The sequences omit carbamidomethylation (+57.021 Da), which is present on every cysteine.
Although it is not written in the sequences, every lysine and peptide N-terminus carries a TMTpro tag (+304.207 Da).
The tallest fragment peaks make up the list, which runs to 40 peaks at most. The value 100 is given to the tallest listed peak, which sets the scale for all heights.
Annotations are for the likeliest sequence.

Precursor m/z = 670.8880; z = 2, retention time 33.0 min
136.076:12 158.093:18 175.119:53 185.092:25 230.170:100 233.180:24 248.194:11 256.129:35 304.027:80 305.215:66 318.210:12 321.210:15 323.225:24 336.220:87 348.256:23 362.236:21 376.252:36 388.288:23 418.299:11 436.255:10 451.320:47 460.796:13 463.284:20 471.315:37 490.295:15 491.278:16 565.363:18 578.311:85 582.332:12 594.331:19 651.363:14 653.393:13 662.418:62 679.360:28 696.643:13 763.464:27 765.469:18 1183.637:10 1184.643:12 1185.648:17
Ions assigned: 578.311: b3, 305.215: whole tag, 662.418: y3, 451.320: y1, 679.360: b4, 763.464: y4, 362.236: b1, 463.284: b2, 565.363: y2, 651.363: a4
Plausible peptides:
* GTDTPNK	confident, 99%
Formula: C45[13C]14H99N11[15N]4O19; Calculated monoisotopic mass: 1339.7593 Da; Backbone bonds with an ion: 6 of 6; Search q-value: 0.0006; Protein match: C-Jun-amino-terminal kinase-interacting protein 4 (Spag9, A0A0G2K6E8); Residues: 304-310; Species: Rattus norvegicus; Neutral mass: 1339.761 Da; Stretches of unproven order: none

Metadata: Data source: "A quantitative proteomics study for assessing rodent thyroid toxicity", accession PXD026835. In terms of species, the sample is from Rattus norvegicus. Sample details: strain: Wistar (RjHan:WI), male; material: liver; fraction: 1. The enzyme used for digestion was trypsin. The spectra come from Q Exactive HF, and fragmentation was by HCD.